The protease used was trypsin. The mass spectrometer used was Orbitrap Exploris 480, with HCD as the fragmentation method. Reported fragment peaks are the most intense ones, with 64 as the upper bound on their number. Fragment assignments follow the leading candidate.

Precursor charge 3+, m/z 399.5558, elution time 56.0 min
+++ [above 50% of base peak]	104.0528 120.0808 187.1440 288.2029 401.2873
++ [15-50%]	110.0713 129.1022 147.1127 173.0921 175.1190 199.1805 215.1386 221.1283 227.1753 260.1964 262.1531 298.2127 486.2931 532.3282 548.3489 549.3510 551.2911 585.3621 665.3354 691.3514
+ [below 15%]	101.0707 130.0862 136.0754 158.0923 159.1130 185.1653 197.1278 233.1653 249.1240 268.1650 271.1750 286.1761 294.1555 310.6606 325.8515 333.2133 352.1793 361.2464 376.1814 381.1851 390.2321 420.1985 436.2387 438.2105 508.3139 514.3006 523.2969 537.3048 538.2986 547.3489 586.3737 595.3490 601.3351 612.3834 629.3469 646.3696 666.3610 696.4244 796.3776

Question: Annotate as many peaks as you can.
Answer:
- M immonium, 104.05
- H immonium, 110.07
- a2, 129.10
- y1-NH3, 158.09
- y1, 175.12
- y2-NH3, 271.18
- y2, 288.20
- b3, 294.16
- b4, 381.19
- y3, 401.29
- b5-H2O, 420.20
- b5, 438.21
- a6, 523.30
- y4, 532.33
- b6, 551.29
- y5-NH3, 629.35
- y5, 646.37
- b7, 665.34
- b8, 796.38

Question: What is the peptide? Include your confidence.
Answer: GVHSGINMILR (99%)